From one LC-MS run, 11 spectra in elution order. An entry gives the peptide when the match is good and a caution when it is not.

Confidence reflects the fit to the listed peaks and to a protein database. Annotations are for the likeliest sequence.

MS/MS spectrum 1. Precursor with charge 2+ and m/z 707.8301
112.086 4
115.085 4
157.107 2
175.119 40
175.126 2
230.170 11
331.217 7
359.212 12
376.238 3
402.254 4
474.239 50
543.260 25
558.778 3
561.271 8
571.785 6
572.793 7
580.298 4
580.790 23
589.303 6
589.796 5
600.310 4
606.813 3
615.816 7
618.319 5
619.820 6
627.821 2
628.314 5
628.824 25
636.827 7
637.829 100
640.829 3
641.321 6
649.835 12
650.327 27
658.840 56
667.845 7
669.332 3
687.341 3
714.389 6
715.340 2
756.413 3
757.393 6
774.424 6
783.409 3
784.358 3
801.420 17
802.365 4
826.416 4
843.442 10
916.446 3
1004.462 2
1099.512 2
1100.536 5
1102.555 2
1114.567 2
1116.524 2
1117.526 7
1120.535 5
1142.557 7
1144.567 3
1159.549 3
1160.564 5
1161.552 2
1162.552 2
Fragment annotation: imm. R-NH3 at 112.086, y1-H2O at 157.107, y1 at 175.119, tag ion at 230.170, y2 at 331.217, b1 at 359.212, b2 at 474.239, b3-H3PO4 at 543.260, b9-H3PO4 2+ at 571.785, internal-PGSTTR at 600.310, p-H3PO4 2+ at 658.840, y7-H2O at 756.413, y7-NH3 at 757.393, y7 at 774.424, b6-H3PO4 at 784.358, y8-H3PO4 at 843.442, b9-H3PO4 at 1142.557
Sequence: (+229.16)-EDS(+79.97)PGSTTRR
Est. probability: 0.40
Runners-up: (+229.16)-EDSPGSTT(+79.97)RR (0.25); (+229.16)-EDSPGST(+79.97)TRR (0.20); (+229.16)-EDSPGS(+79.97)TTRR (0.10)
Protein: RIB72 protein (CHLRE_02g091700v5, Q8LKK4)

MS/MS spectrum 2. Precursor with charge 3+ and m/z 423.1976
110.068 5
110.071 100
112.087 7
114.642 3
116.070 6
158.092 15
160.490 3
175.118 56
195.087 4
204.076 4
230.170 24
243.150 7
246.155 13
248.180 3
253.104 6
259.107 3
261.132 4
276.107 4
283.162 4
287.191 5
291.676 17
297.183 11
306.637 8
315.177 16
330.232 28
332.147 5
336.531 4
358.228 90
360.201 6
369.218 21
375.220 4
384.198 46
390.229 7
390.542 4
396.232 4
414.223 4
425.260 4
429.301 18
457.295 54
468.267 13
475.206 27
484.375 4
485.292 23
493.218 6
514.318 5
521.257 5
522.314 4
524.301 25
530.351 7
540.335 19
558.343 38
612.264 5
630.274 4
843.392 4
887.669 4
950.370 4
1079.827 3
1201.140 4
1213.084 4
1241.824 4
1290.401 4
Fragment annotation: imm. H at 110.071, imm. R-NH3 at 112.087, y1-NH3 at 158.092, y1 at 175.118, tag ion at 230.170, y2 at 246.155, b1 at 287.191, y5-H3PO4 2+ at 306.637, y3-H3PO4 at 315.177, a2 at 330.232, b2 at 358.228, p-H3PO4 3+ at 390.542, a3 at 429.301, b3 at 457.295, y4-H3PO4 at 475.206, a4 at 530.351, b4-H2O at 540.335, b4 at 558.343, y5-H3PO4 at 612.264
Sequence: (+229.16)-GAVTHC(+57.02)S(+79.97)AR
Est. probability: 0.95
Calculated mass: 1266.5743 Da | Error: -2.6 ppm | Protein: EF-hand domain-containing protein (CHLRE_07g334450v5, A0A2K3DK57)

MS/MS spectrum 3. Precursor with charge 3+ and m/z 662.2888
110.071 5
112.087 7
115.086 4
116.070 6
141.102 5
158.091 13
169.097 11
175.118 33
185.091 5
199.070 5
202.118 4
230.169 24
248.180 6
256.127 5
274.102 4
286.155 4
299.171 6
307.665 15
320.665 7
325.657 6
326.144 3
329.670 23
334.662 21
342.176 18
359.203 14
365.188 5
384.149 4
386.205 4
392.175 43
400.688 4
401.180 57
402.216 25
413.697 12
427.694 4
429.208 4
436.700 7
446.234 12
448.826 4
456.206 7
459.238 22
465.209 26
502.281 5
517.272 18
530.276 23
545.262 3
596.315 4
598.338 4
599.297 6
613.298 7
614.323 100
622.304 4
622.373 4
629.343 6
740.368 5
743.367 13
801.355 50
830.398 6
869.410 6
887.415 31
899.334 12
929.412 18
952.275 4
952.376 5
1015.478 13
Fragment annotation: imm. R-NH3 at 112.087, internal-PA-CO at 141.102, y1-NH3 at 158.091, internal-PA at 169.097, y1 at 175.118, internal-SP at 185.091, tag ion at 230.169, internal-PAS at 256.127, internal-SDA at 274.102, y6 2+ at 307.665, y3-NH3 at 342.176, y3 at 359.203, b2 at 402.216, y4-NH3 at 429.208, y4 at 446.234, b3 at 459.238, a4 at 502.281, y5 at 517.272, b4 at 530.276, y6-H2O at 596.315, b5-H3PO4 at 599.297, y6 at 614.323, y7 at 743.367, b7-H3PO4 at 801.355, y8 at 830.398, y9-H2O at 869.410, y9 at 887.415, b7 at 899.334, b9-H3PO4 at 929.412, y11 at 1015.478
Sequence: (+229.16)-GDGAS(+79.97)SDAGAGSEPASPSR
Est. probability: 0.65
Runners-up: (+229.16)-GDGASS(+79.97)DAGAGSEPASPSR (0.35)
Protein: Cilia- and flagella-associated protein 69 ARM repeats domain-containing protein (CHLRE_03g168200v5, A0A2K3DWV9)

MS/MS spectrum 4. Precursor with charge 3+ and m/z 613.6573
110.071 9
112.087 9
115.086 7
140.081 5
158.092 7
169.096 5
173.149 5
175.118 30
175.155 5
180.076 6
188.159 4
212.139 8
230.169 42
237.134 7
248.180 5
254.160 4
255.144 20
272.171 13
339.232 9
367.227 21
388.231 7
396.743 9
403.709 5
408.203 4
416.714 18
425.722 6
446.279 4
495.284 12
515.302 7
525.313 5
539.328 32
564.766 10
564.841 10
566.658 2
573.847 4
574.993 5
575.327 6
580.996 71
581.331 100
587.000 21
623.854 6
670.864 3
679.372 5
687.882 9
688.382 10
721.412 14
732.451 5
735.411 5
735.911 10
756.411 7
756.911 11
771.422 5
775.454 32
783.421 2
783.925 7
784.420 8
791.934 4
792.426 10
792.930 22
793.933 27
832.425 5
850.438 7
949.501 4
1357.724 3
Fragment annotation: imm. H at 110.071, imm. R-NH3 at 112.087, y1-NH3 at 158.092, internal-PA at 169.096, y1 at 175.118, tag ion at 230.169, y2-H2O at 254.160, y2-NH3 at 255.144, y2 at 272.171, a1 at 339.232, b1 at 367.227, y7-NH3 2+ at 388.231, y7 2+ at 396.743, b6-H3PO4 2+ at 425.722, y8 2+ at 446.279, b2 at 495.284, y10 2+ at 525.313, y5 at 539.328, p-H3PO4 3+ at 580.996, p-H3PO4 3+ M+1 at 581.331, y12-H3PO4 2+ at 623.854, y13-H3PO4 2+ at 687.882, y13-H3PO4 2+ M+1 at 688.382, b12-H3PO4 2+ at 735.411, y7-NH3 at 775.454, b6-H3PO4 at 850.438, b7-H3PO4 at 949.501
Sequence: (+229.16)-HQQS(+79.97)GTVPRPAVPR
Est. probability: 0.90
Runners-up: (+229.16)-HQQSGT(+79.97)VPRPAVPR (0.05)
Calculated mass: 1837.9515 Da | Error: -0.8 ppm | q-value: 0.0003

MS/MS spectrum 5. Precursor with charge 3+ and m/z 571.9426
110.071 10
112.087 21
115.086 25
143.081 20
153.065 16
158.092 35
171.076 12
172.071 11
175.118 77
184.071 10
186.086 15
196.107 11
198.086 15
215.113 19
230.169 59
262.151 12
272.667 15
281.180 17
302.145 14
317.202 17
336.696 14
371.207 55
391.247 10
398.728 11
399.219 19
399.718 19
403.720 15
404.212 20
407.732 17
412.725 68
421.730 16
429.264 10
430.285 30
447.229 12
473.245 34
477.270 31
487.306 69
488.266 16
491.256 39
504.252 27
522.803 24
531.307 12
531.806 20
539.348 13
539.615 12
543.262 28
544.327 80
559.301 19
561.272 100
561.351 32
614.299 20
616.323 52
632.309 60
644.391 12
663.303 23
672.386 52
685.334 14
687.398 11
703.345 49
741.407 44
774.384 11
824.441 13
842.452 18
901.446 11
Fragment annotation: imm. R-NH3 at 112.087, internal-AA-CO at 115.086, internal-AA at 143.081, y1-NH3 at 158.092, internal-GGG at 172.071, y1 at 175.118, internal-GQ at 186.086, y2-NH3 at 215.113, tag ion at 230.169, y3-NH3 at 302.145, b1 at 317.202, b2 at 430.285, y5 at 447.229, b3 at 487.306, y6 at 504.252, y7-H2O at 543.262, b4 at 544.327, y7 at 561.272, y8-H2O at 614.299, y8 at 632.309, a5 at 644.391, b5 at 672.386, y9-H2O at 685.334, y9 at 703.345, b6-H3PO4 at 741.407, y10 at 774.384, b7-H3PO4 at 842.452
Sequence: (+229.16)-SLGGQS(+79.97)TAAAGGGASGR
Est. probability: 0.85
Runners-up: (+229.16)-SLGGQST(+79.97)AAAGGGASGR (0.10)
Calculated mass: 1712.8046 Da | Error: +0.8 ppm

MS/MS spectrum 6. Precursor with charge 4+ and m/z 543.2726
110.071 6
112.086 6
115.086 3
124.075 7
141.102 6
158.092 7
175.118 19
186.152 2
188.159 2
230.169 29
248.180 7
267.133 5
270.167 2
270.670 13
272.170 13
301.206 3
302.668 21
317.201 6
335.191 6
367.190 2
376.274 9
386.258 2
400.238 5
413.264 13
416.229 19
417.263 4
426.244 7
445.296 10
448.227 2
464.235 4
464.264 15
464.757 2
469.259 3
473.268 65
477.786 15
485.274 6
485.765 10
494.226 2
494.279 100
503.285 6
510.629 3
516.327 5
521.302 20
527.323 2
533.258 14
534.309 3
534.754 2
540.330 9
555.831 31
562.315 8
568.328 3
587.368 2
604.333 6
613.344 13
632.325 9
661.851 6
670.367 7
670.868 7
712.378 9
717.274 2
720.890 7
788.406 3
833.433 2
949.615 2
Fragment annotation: imm. H at 110.071, imm. R-NH3 at 112.086, y1-NH3 at 158.092, y1 at 175.118, tag ion at 230.169, b1 at 317.201, b2-CH4SO at 400.238, y5 2+ at 413.264, b2 at 464.235, y6 2+ at 477.786, y7 2+ at 527.323, b3-H3PO4 at 533.258, y8 2+ at 555.831, y9-H2O 2+ at 604.333, y9 2+ at 613.344, b4-H3PO4 at 632.325, y10-NH3 2+ at 661.851, y10 2+ at 670.367, y10 2+ M+1 at 670.868, y11-NH3 2+ at 712.378, y11 2+ at 720.890
Sequence: (+229.16)-SM(+15.99)S(+79.97)VTNDGVEGVHK(+229.16)R
Est. probability: 0.98
Calculated mass: 2169.0655 Da | Error: -1.9 ppm | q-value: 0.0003 | Protein: Serine/threonine-protein phosphatase (CHLRE_01g050850v5, A0A2K3E839)

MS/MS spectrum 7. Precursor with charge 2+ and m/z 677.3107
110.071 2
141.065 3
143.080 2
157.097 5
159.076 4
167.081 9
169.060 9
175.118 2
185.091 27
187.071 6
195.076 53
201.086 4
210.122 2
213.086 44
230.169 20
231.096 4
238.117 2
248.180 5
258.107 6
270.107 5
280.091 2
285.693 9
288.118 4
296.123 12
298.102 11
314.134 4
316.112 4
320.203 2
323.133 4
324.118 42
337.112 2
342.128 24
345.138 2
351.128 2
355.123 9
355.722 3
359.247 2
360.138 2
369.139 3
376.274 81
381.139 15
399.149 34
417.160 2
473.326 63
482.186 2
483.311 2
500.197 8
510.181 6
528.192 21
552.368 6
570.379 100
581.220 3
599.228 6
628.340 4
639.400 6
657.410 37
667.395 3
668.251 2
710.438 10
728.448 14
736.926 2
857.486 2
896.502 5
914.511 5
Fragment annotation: internal-AS-H2O at 141.065, internal-SP-CO at 157.097, internal-AS at 159.076, internal-SP-H2O at 167.081, internal-EG-H2O at 169.060, internal-SP at 185.091, internal-EG at 187.071, internal-EA at 201.086, b2-H3PO4 at 213.086, tag ion at 230.169, internal-GEA at 258.107, internal-EAS-H2O at 270.107, internal-EAS at 288.118, internal-EGE-H2O at 298.102, internal-EGE at 316.112, b3-H3PO4 at 342.128, internal-GEAS at 345.138, y5-H2O 2+ at 355.722, y1-NH3 at 359.247, y1 at 376.274, b4-H3PO4 at 399.149, y2 at 473.326, b5-H3PO4 at 528.192, y3-H2O at 552.368, y3 at 570.379, b6-H3PO4 at 599.228, y4-H2O at 639.400, y4 at 657.410, y5-H2O at 710.438, y5 at 728.448, y6 at 857.486, y7-H2O at 896.502, y7 at 914.511
Sequence: (+42.01)-ST(+79.97)EGEASPPK(+229.16)
Est. probability: 0.80
Runners-up: (+42.01)-S(+79.97)TEGEASPPK(+229.16) (0.15)
Protein: Uncharacterized protein (CHLRE_16g658900v5, A0A2K3CTE7)

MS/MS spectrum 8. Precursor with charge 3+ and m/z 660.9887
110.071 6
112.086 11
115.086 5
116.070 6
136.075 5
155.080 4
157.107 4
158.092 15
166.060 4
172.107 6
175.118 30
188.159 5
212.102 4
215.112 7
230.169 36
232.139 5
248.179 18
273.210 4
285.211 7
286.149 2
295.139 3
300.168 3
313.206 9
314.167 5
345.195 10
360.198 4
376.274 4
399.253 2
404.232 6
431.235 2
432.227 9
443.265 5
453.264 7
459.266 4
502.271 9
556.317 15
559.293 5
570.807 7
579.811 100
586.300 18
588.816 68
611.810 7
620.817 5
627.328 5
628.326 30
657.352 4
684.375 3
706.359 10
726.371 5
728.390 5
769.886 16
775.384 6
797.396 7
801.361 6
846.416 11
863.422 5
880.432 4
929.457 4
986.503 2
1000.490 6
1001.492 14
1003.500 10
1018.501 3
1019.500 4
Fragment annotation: imm. R-NH3 at 112.086, imm. Y at 136.075, y1-H2O at 157.107, y1-NH3 at 158.092, y1 at 175.118, internal-PGG at 212.102, y2-NH3 at 215.112, tag ion at 230.169, y2 at 232.139, b1 at 345.195, a2 at 404.232, b2 at 432.227, y5 at 459.266, y9 2+ at 502.271, y6 at 556.317, b4 at 586.300, p-H3PO4 3+ at 628.326, y7 at 684.375, y14-H3PO4 2+ at 726.371, b6 at 797.396, b7-H3PO4 at 880.432, y9-NH3 at 986.503
Sequence: (+229.16)-DSPGPNT(+79.97)YRQPGGIGR
Est. probability: 0.99
Calculated mass: 1979.9417 Da | Error: +1.3 ppm | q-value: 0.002 | Protein: Uncharacterized protein (CHLRE_06g261900v5, A8HXB8)

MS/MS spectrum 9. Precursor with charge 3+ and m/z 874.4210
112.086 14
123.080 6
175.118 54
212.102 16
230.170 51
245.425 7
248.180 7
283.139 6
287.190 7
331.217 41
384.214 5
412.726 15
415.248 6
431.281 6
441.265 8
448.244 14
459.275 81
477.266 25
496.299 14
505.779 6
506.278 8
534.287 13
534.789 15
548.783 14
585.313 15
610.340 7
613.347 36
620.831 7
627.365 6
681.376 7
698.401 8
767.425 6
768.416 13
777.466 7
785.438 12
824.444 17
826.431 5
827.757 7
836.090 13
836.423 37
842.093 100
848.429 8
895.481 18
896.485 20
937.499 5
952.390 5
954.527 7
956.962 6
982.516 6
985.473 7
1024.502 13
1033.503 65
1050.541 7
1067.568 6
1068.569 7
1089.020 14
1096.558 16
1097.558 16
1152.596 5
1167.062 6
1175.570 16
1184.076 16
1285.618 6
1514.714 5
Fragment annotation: imm. R-NH3 at 112.086, y1 at 175.118, internal-GPG at 212.102, tag ion at 230.170, internal-QPG at 283.139, b1 at 331.217, a2 at 431.281, b2-H2O at 441.265, b2 at 459.275, y10-H3PO4 2+ at 477.266, y11-H3PO4 2+ at 505.779, y12-H3PO4 2+ at 534.287, y12-H3PO4 2+ M+1 at 534.789, b4 at 613.347, y6-H3PO4 at 627.365, y7-H3PO4 at 698.401, b6 at 767.425, y8-H3PO4 at 785.438, b7 at 824.444, b8 at 895.481, b8 M+1 at 896.485, b9 at 982.516, y12-H3PO4 at 1067.568, y12-H3PO4 M+1 at 1068.569, b11 at 1096.558, b11 M+1 at 1097.558
Sequence: (+229.16)-TQPGPGGASGGMGATGGPASAGGS(+79.97)LRR
Est. probability: 0.95
Calculated mass: 2620.2380 Da | Error: +1.2 ppm | Protein: Spermatogenesis-associated protein 17 (CHLRE_11g482300v5, A0A2K3D8V0)

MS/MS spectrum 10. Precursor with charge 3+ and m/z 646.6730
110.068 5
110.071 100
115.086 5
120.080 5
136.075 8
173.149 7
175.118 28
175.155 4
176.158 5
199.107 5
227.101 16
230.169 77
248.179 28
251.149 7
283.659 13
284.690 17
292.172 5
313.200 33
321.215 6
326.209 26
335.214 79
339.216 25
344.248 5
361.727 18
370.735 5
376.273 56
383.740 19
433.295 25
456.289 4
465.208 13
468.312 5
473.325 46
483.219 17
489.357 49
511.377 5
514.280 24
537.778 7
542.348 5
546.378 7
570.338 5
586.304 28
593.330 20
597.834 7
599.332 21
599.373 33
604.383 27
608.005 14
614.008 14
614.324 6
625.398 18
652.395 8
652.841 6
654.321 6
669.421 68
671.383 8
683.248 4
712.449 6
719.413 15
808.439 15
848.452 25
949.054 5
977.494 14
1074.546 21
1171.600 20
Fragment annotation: tag ion at 230.169, b3-H3PO4 2+ at 284.690, b4-H3PO4 2+ at 335.214, y1 at 376.273, b5-H3PO4 2+ at 383.740, b2-NH3 at 468.312, y2 at 489.357, y7 2+ at 537.778, y8 2+ at 586.304, y3 at 604.383, p-H3PO4 3+ at 614.008, b4-H3PO4 at 669.421, internal-PPEEDD at 683.248, y4 at 719.413, y5 at 848.452, y6 at 977.494, y7 at 1074.546, y8 at 1171.600
Sequence: (+229.16)-RVT(+79.97)TPPEEDDLK(+229.16)
Est. probability: 0.75
Runners-up: (+229.16)-RVTT(+79.97)PPEEDDLK(+229.16) (0.25)

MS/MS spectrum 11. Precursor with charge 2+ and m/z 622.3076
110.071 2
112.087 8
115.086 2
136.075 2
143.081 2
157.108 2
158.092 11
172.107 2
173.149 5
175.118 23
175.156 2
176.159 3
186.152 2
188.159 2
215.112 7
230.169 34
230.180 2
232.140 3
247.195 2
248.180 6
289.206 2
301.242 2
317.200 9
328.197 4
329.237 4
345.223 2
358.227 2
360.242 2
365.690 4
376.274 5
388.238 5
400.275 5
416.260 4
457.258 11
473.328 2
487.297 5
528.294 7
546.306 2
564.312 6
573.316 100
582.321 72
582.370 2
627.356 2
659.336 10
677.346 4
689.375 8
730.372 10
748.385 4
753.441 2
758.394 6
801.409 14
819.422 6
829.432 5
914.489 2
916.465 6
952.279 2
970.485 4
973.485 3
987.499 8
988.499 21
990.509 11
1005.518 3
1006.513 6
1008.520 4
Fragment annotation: imm. R-NH3 at 112.087, internal-AA-CO at 115.086, internal-AA at 143.081, y1-H2O at 157.108, y1-NH3 at 158.092, y1 at 175.118, y2-NH3 at 215.112, tag ion at 230.169, y2 at 232.140, a1 at 289.206, b1 at 317.200, y3-NH3 at 328.197, y3 at 345.223, a2 at 360.242, b2 at 388.238, y4 at 416.260, b3-H3PO4 at 457.258, y5 at 487.297, b4-H3PO4 at 528.294, p-H3PO4 2+ at 573.316, b5-H3PO4 at 659.336, y7 at 689.375, b6-H3PO4 at 730.372, y8-H3PO4 at 758.394, b7-H3PO4 at 801.409, y9-H3PO4 at 829.432, b8-H3PO4 at 914.489
Sequence: (+229.16)-SAS(+79.97)AMAALGR
Est. probability: 0.99
Calculated mass: 1242.5995 Da | Error: +1.0 ppm | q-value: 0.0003 | Protein: RING-type domain-containing protein (CHLRE_01g000750v5, A0A2K3E4N5)

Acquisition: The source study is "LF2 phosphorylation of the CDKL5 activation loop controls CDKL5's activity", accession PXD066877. Sample: Chlamydomonas reinhardtii. Recorded for this sample: method: TMT 6-plex, Q Exactive Plus. The proteins were cleaved with trypsin. Spectra were acquired by HCD fragmentation.